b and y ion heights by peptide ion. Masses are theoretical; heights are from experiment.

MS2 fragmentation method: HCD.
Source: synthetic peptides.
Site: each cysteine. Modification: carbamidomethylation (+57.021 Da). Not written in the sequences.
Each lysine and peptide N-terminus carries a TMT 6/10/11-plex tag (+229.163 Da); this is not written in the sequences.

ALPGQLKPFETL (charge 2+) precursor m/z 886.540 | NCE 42
132.102[1] y1;233.150[2] y2;301.207[100] b1;414.291[41] b2;568.366[3] b4;583.887[6] b7²⁺;606.313[2] y5;696.424[8] b5;770.469[1] b10²⁺;809.508[4] b6;
963.571[3] y6;1358.788[1] y10

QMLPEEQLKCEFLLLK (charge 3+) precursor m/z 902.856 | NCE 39
358.229[79] b1;376.276[67] y1;489.269[100] b2;489.360[39] y2;602.353[88] b3;602.444[26] y3;699.406[1] b4;715.528[16] y4;754.967[12] y8²⁺;778.450[16] b9²⁺;
811.509[7] y9²⁺;828.449[10] b5;858.465[5] b10²⁺;862.596[13] y5;875.539[6] y10²⁺;922.986[15] b11²⁺;940.060[6] y11²⁺;957.491[10] b6;991.639[7] y6;996.520[13] b12²⁺;
1004.581[2] y12²⁺;1053.108[48] y13²⁺;1085.550[6] b7;1109.650[16] y14²⁺;1151.670[11] y7;1166.146[2] b15²⁺;1175.170[9] y15²⁺;1198.634[6] b8;1508.927[2] y8

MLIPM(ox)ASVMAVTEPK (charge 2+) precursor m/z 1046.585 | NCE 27
361.211[11] b1;376.276[9] y1;473.328[49] y2;474.295[18] b2;587.379[100] b3;602.371[6] y3;703.419[13] y4;753.399[6] y12²⁺;802.487[5] y5;873.524[5] y6;
902.504[3] b6;1004.565[6] y7;1088.604[3] b8;1190.665[2] y9;1219.645[2] b9;1290.682[2] b10;1505.791[15] y12;1619.841[4] b13

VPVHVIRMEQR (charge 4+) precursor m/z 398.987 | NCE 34
175.119[14] y1;303.178[20] y2;329.239[100] b1;331.713[10] b4²⁺;344.229[1] b7³⁺;356.863[25] y8³⁺;360.185[2] y5²⁺;381.247[3] b5²⁺;416.727[24] y6²⁺;426.291[10] b2;
432.220[2] y3;466.261[69] y7²⁺;525.360[45] b3;534.790[44] y8²⁺;563.261[5] y4;584.324[4] y9²⁺;632.851[4] y10²⁺

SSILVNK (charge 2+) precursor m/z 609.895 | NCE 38
317.202[42] b1;376.276[100] y1;404.234[67] b2;490.319[93] y2;517.318[81] b3;589.387[56] y3;630.402[96] b4;702.471[39] y4;729.471[50] b5;815.555[16] y5;
843.514[19] b6;902.587[20] y6

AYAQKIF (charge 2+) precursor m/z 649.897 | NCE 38
301.207[75] b1;464.271[47] b2;510.816[100] b5²⁺;535.308[41] b3;567.358[50] b6²⁺;636.428[25] y3;663.366[35] b4;764.487[19] y4;835.524[32] y5;998.587[29] y6

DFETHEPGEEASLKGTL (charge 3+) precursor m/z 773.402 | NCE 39
132.102[2] y1;233.150[1] y2;345.197[59] b1;430.211[26] b5²⁺;492.266[29] b2;494.732[20] b6²⁺;543.259[5] b7²⁺;571.769[3] b8²⁺;621.308[100] b3;636.291[3] b9²⁺;
647.429[31] y4;700.812[2] b10²⁺;722.356[100] b4;760.513[12] y5;847.545[17] y6;859.415[17] b5;918.582[11] y7;988.457[11] b6;1047.625[5] y8;1176.667[1] y9;
1233.689[4] y10;1330.742[9] y11

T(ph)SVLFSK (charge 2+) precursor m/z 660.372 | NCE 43
376.276[66] y1;411.184[19] b1;463.308[100] y2;498.216[5] b2;597.285[8] b3;610.376[95] y3;710.369[2] b4;723.460[57] y4;822.529[13] y5;909.561[25] y6

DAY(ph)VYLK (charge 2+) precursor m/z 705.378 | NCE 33
345.197[99] b1;376.276[100] y1;416.234[28] b2;489.360[39] y2;652.423[44] y3;659.264[41] b3;751.492[18] y4;758.332[35] b4;921.396[34] b5;994.521[14] y5;
1034.480[33] b6;1065.558[28] y6

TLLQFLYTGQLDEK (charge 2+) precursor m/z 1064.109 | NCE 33
331.218[44] b1;376.276[46] y1;444.302[67] b2;505.318[100] y2;557.386[70] b3;620.345[25] y3;685.445[67] b4;733.429[14] y4;832.513[49] b5;861.488[6] y5;
918.509[30] y6;945.597[43] b6;1019.557[33] y7;1108.660[18] b7;1182.620[30] y8;1209.708[9] b8;1266.729[2] b9;1295.704[17] y9;1394.788[3] b10;1442.773[12] y10;
1507.872[2] b11;1570.831[7] y11;1622.899[5] b12;1683.916[3] y12;1797.000[1] y13